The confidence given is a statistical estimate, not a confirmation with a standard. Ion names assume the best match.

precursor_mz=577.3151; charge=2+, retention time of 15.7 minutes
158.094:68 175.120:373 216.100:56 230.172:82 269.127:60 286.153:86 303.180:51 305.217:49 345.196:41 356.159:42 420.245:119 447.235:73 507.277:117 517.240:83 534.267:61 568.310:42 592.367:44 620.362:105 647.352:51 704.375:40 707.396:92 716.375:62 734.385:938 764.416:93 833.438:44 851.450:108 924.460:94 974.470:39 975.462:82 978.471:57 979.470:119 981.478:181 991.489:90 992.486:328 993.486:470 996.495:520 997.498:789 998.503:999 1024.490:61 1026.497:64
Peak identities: 175.12 -> y1 +R, 303.18 -> y2 +Q, 447.24 -> y4 +GS, 534.27 -> y5 +S, 647.35 -> y6 +L, 734.39 -> y7 +S, 420.25 -> b1 +(+304.21)-D, 507.28 -> b2 +S, 620.36 -> b3 +L, 707.40 -> b4 +S, 764.42 -> b5 +G, 851.45 -> b6 +S, 158.09 -> y1-NH3, 286.15 -> y2-NH3, 517.24 -> y5-NH3, 716.38 -> y7-H2O, 833.44 -> b6-H2O, 592.37 -> a3, 568.31 -> p-H2O++, 305.22 -> whole tag
Ranked matches:
* (+304.21)-DSLSGSQR, 99%
PTMs: a TMTpro tag on the N-terminus | Error: +8.4 ppm | Share of listed intensity explained: 39% | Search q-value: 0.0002 | Source protein: Hamartin (Tsc1, Q9EP53) | Residues the ladder does not order: none

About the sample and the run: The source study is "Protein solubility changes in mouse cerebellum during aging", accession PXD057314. Source species: Mus musculus. Sample details: run type: fraction series; material: cerebellum; fraction: 42. Digestion was done with trypsin. The measurements used Orbitrap Exploris 480 as the mass spectrometer and HCD for fragmentation.